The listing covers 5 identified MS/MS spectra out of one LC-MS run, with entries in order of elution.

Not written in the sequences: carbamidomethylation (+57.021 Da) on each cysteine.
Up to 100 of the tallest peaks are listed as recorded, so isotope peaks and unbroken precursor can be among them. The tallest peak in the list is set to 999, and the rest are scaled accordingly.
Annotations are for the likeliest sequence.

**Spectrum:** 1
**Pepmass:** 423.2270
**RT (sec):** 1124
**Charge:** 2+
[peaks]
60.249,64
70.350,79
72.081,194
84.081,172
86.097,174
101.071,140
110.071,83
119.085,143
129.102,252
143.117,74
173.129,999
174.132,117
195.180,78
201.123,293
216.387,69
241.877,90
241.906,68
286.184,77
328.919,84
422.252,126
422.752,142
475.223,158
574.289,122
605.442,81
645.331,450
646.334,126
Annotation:
- 475.223: y4
- 574.289: y5
- 645.331: y6
- 201.123: b2
- 173.129: a2
- 72.081: immonium V
- 174.132: a2 iso1
- 646.334: y6 iso1
Best match: TVAVGNER
Probability correct: 90%
Molecular formula: C34H60N12O13 | Mass error: -1.0 ppm | From protein: YhdL (BATR1942_02375, A0ABN3ZB98)

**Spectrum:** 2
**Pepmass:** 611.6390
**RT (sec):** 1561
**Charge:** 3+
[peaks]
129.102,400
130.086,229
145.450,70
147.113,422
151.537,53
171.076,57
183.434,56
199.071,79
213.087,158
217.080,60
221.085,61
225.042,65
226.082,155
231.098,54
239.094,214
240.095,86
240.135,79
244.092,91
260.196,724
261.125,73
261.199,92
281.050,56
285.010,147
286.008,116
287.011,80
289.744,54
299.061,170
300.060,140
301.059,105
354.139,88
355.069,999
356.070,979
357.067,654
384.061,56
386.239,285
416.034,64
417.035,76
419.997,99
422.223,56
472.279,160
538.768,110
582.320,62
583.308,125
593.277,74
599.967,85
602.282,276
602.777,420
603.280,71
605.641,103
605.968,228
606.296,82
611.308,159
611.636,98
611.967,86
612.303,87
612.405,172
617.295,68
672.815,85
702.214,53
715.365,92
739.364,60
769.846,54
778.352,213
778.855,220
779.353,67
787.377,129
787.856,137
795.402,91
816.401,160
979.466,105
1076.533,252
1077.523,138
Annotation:
- 147.113: y1
- 260.196: y2
- 472.279: y4
- 715.365: y6
- 816.401: y7
- 979.466: y8
- 1076.533: y9
- 538.768: y9++
- 795.402: y13++
- 244.092: b2
- 617.295: b10++
- 129.102: y1-H2O
- 130.086: y1-NH3
- 582.320: y5-H2O
- 583.308: y5-NH3
- 226.082: b2-H2O
- 354.139: b3-H2O
- 739.364: b6-H2O
- 672.815: b11-NH3++
- 778.352: b13-H2O++
- 605.641: parent-H2O+++
- 605.968: parent-NH3+++
- 611.636: parent+++
- 386.239: int EKK
- 261.199: y2 iso1
- 611.967: parent+++ iso1
- 612.303: parent+++ iso2
- 778.855: b13-H2O++ iso1
- 779.353: b13-H2O++ iso2
Best match: ENQEKKPYTDQPDIK
Probability correct: 99%
Molecular formula: C79H125N21O29 | Mass error: -0.0 ppm | From protein: Processing protease (BATR1942_06235, A0ABM5LWW2)

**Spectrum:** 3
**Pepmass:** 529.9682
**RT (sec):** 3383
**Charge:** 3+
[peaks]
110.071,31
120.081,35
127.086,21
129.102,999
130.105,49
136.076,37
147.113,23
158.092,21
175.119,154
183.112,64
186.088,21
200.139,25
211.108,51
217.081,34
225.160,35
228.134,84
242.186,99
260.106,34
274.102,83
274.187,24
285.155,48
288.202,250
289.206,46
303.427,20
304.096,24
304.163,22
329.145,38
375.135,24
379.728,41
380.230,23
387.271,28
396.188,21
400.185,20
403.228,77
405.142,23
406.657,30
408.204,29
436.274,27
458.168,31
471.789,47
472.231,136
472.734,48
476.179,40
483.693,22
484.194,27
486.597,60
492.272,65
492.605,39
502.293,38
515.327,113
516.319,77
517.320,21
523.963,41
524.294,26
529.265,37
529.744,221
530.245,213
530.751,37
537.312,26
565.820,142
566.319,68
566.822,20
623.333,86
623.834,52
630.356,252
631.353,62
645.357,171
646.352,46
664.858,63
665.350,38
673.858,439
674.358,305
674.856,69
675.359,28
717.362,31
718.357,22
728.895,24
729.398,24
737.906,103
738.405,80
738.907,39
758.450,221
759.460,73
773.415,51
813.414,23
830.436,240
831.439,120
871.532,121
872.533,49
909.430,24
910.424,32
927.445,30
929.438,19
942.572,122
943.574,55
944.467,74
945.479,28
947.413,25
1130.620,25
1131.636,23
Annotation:
- 175.119: y1
- 274.187: y2
- 387.271: y3
- 515.327: y4
- 630.356: y5
- 758.450: y6
- 379.728: y6++
- 871.532: y7
- 436.274: y7++
- 942.572: y8
- 471.789: y8++
- 537.312: y9++
- 565.820: y10++
- 623.333: y11++
- 673.858: y12++
- 737.906: y13++
- 492.272: y13+++
- 242.186: b2
- 717.362: b7
- 830.436: b8
- 158.092: y1-NH3
- 664.858: y12-H2O++
- 665.350: y12-NH3++
- 728.895: y13-H2O++
- 225.160: b2-NH3
- 813.414: b8-NH3
- 523.963: parent-H2O+++
- 217.081: int TD
- 260.106: int GMA
- 274.102: int TDG
- 304.096: int DGM
- 375.135: int DGMA
- 405.142: int TDGM
- 380.230: y6++ iso1
- 492.605: y13+++ iso1
- 524.294: parent-H2O+++ iso1
- 566.319: y10++ iso1
- 566.822: y10++ iso2
- 623.834: y11++ iso1
- 674.358: y12++ iso1
- 674.856: y12++ iso2
- 675.359: y12++ iso3
- 729.398: y13-H2O++ iso1
- 738.405: y13++ iso1
- 738.907: y13++ iso2
- 759.460: y6 iso1
- 831.439: b8 iso1
- 872.533: y7 iso1
- 943.574: y8 iso1
Best match: LKTDGMALKDQLVR
Probability correct: 99%
Molecular formula: C68H122N20O21S | Mass error: +0.9 ppm | From protein: YtxH domain-containing protein (BATR1942_02625, A0ABM5LUE9)
Likely also present: LNGQEIDLR [z=2] - b2 228.134, b3 285.155, y2 288.202, y3 403.228, y5 645.357, y6 773.415

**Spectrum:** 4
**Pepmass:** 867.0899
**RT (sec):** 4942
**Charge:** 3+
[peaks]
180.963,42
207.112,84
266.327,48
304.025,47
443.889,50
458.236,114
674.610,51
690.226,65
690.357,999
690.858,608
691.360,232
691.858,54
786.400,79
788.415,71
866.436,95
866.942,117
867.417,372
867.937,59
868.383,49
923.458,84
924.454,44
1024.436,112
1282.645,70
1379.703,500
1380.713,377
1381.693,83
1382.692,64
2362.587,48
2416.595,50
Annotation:
- 458.236: y4
- 786.400: y7
- 923.458: y8
- 1282.645: y11
- 1379.703: y12
- 690.357: y12++
- 788.415: y14++
- 1024.436: b9
- 207.112: a2
- 690.858: y12++ iso1
- 691.360: y12++ iso2
- 691.858: y12++ iso3
- 924.454: y8 iso1
- 1380.713: y12 iso1
Best match: AYGEM[+15.9949]QTLNPVPPYVHNTLPGRE
Probability correct: 90%
Molecular formula: C115H175N31O36S | Mass error: -2.2 ppm | From protein: Manganese-containing catalase (BATR1942_20945, A0ABN3ZG85)

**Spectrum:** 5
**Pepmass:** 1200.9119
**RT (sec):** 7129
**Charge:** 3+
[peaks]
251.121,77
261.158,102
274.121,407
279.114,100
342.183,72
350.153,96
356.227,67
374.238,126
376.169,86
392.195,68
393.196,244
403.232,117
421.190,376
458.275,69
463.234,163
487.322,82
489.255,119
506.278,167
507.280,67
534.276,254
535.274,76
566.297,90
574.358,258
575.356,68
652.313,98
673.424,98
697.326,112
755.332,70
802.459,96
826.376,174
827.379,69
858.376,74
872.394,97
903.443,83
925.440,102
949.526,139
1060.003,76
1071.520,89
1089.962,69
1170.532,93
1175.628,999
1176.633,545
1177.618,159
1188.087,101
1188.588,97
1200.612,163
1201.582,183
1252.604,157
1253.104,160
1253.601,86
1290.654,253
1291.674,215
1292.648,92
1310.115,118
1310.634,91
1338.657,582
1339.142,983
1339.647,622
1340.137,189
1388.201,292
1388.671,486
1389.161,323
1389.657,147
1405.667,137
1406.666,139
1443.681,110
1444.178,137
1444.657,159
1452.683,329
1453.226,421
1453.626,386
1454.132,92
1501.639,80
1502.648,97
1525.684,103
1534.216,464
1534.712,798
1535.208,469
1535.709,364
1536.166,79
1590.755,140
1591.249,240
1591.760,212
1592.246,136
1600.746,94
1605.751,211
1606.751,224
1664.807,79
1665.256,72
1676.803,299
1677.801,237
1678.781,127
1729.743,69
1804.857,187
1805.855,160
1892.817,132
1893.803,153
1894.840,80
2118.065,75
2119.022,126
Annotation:
- 374.238: y3
- 487.322: y4
- 574.358: y5
- 673.424: y6
- 802.459: y7
- 949.526: y8
- 1175.628: y10
- 1290.654: y11
- 1405.667: y12
- 1605.751: y14
- 1676.803: y15
- 1804.857: y16
- 2118.065: y19
- 1188.087: y22++
- 1252.604: y23++
- 1310.115: y24++
- 1338.657: y25++
- 1388.201: y26++
- 1452.683: y27++
- 1534.216: y28++
- 1590.755: y29++
- 274.121: b3
- 421.190: b4
- 534.276: b5
- 697.326: b6
- 826.376: b7
- 925.440: b8
- 356.227: y3-H2O
- 1388.671: y12-NH3
- 1443.681: y27-H2O++
- 1525.684: y28-NH3++
- 393.196: a4
- 506.278: a5
- 251.121: int MF-CO
- 261.158: int FL
- 279.114: int MF
- 350.153: int AMF
- 463.234: int AMFL
- 507.280: a5 iso1
- 575.356: y5 iso1
- 827.379: b7 iso1
- 1176.633: y10 iso1
- 1188.588: y22++ iso1
- 1253.104: y23++ iso1
- 1253.601: y23++ iso2
- 1406.666: y12 iso1
- 1444.178: y27-H2O++ iso1
- 1534.712: y28++ iso1
- 1535.208: y28++ iso2
- 1535.709: y28++ iso3
- 1591.249: y29++ iso1
- 1591.760: y29++ iso2
- 1606.751: y14 iso1
- 1677.801: y15 iso1
- 1805.855: y16 iso1
Best match: AAMFLYEVGDESAVEALKAAEDDPEFEVSLQVK
Probability correct: 99%
Molecular formula: C160H246N36O56S | Mass error: -2.5 ppm | From protein: Lyase (BATR1942_08790, A0ABM5LXT6)

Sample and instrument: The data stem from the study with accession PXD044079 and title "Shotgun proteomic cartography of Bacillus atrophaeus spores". In terms of species, the sample is from Bacillus atrophaeus ATCC 9372. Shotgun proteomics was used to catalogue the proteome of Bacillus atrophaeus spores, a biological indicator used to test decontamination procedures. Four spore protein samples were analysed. The sample: strain: ATCC 9372; material: spores; extract: SDS-PAGE single band, trypsin digest. Protease for the digest: trypsin. Recorded on Q Exactive HF.